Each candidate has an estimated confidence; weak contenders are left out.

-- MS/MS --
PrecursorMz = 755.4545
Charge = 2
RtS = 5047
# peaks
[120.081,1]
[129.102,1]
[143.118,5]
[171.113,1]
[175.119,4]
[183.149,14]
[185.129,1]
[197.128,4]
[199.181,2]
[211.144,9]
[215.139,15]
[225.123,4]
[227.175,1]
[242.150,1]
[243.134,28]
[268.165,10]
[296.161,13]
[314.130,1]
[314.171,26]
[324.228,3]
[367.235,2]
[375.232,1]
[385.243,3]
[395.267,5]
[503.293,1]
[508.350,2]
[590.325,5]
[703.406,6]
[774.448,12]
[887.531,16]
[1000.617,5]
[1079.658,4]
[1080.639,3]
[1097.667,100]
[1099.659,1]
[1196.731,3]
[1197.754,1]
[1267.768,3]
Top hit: ELAVPIIALSQLSR (prob. 0.99)
Mods: none; Calculated mass: 1508.8926 Da; Bond coverage: 11 of 13; Observed mass: 1508.894 Da; Order taken from the database: E1-L2, L12-S13
Fragment ions: 143.12: int AV-28, 171.11: int AV, 175.12: y1, 183.15: int PI-28, 185.13: int LA, 197.13: int VP, 199.18: int II-28, 211.14: int PI, 215.14: a2, 225.12: b2-18, 227.18: int II, 242.15: int QL, 243.13: b2, 268.17: int AVP, 296.16: b3-18, 314.17: b3, 324.23: int PII, 375.23: y3, 385.24: int IALS, 395.27: int PIIA, 503.29: y4, 508.35: int PIIAL, 590.33: y5, 703.41: y6, 774.45: y7, 887.53: y8, 1000.62: y9, 1079.66: y10-18, 1080.64: y10-17, 1097.67: y10, 1196.73: y11, 1267.77: y12

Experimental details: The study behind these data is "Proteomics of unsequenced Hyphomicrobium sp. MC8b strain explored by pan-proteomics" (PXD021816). This sample is of Hyphomicrobium sp. MC8b origin. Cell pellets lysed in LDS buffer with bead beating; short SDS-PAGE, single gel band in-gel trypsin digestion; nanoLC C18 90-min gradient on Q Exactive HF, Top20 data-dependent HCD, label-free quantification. Sample conditions: strain: MC8b; material: cells; medium: mineral minimal medium; time: exponential phase; genome: PRJEB40967. The proteins were cleaved with trypsin. Spectrometer: Q Exactive HF.